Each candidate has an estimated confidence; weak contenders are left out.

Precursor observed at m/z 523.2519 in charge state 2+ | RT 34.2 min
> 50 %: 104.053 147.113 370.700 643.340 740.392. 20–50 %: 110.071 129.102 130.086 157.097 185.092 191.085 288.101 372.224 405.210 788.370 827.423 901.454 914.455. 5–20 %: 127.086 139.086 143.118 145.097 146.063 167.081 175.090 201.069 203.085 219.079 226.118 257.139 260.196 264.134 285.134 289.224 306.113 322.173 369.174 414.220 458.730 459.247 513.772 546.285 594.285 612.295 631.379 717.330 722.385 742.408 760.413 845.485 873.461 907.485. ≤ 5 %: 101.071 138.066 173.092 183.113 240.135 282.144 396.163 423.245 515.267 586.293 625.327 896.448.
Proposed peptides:
1. MSSPPSSPQK (prob. 99%)
Modified residues: none
Calculated mass: 1044.4910 Da
Matched intensity: 71%
From protein: Fibronectin type-III domain-containing protein 3A (FNDC3A, Q9Y2H6)
Protein's organism: Homo sapiens
Neutral mass: 1044.489 Da
Order taken from the database: P8-Q9
Explained peaks:
| m/z | ion |
|---|---|
| 147.11 | y1+ |
| 372.22 | y3+ |
| 546.29 | y5+ |
| 643.34 | y6+ |
| 322.17 | y6++ |
| 740.39 | y7+ |
| 370.70 | y7++ |
| 827.42 | y8+ |
| 414.22 | y8++ |
| 914.46 | y9+ |
| 219.08 | b2+ |
| 306.11 | b3+ |
| 129.10 | y1-H2O+ |
| 130.09 | y1-NH3+ |
| 625.33 | y6-H2O+ |
| 722.39 | y7-H2O+ |
| 405.21 | y8-H2O++ |
| 896.45 | y9-H2O+ |
| 201.07 | b2-H2O+ |
| 288.10 | b3-H2O+ |
| 191.09 | a2+ |
| 157.10 | int SP-CO |
| 167.08 | int SP-H2O |
| 185.09 | int SP |
| 226.12 | int PQ |
| 264.13 | int SPP-H2O |
| 282.14 | int SPP |
| 369.17 | int SSPP |
| 594.29 | int PPSSPQ |
| 101.07 | immonium Q |
| 104.05 | immonium M |

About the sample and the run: Species: Homo sapiens. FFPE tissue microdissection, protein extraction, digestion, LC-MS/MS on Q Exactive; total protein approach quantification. The sample: material: colorectal tissue, microdissected cells (FFPE); clinical group: adenoma. Cleaved with trypsin. Fragmentation = HCD.